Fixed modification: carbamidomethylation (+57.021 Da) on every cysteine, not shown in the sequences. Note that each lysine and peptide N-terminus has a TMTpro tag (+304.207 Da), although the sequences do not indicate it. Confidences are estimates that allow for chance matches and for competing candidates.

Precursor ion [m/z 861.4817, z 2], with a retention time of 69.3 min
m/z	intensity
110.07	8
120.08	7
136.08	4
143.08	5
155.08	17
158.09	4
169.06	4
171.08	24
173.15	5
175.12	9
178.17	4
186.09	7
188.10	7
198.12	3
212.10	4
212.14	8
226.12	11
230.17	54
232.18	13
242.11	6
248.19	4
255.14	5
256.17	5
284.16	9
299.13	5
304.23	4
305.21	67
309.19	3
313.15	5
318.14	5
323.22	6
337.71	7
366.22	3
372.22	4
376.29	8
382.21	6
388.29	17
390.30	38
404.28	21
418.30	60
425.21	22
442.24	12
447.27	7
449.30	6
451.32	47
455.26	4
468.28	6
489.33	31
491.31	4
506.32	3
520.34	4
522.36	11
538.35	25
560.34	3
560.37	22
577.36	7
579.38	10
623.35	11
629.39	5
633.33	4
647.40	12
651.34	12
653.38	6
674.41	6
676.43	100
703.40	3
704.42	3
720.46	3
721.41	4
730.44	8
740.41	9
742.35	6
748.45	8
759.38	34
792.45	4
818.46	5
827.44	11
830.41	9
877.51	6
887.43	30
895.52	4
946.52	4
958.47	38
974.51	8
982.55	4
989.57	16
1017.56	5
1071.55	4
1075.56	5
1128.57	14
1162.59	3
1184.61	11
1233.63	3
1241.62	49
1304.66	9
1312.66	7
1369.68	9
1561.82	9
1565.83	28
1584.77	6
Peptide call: IAASTFSSDSK
Confidence: almost certain
Formula: C63[13C]14H126N14[15N]4O25
Intensity explained: 33%
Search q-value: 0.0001
Taxon: Mus musculus
Precursor neutral mass: 1720.949 Da
Peak identities: Imm-F at 120.08, cleaved tag at 305.21, a1 at 390.30, b1 at 418.30, y1 at 451.32, b2 at 489.33, y2-18 at 520.34, y2 at 538.35, b3 at 560.37, b4-18 at 629.39, b4 at 647.40, y3 at 653.38, a5 at 720.46, b5-18 at 730.44, y4 at 740.41, b5 at 748.45, y5 at 827.44, b6-18 at 877.51, b6 at 895.52, y6 at 974.51, b7 at 982.55, y7 at 1075.56, y8 at 1162.59, b9 at 1184.61, y9 at 1233.63, y10 at 1304.66

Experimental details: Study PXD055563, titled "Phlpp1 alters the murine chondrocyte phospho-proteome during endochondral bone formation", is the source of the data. The sample under study is from Mus musculus. Conditions of this sample: material: chondrocytes; extract: total protein (unenriched); fraction: 10. The sample was digested using trypsin. Data acquired on Orbitrap Fusion Lumos.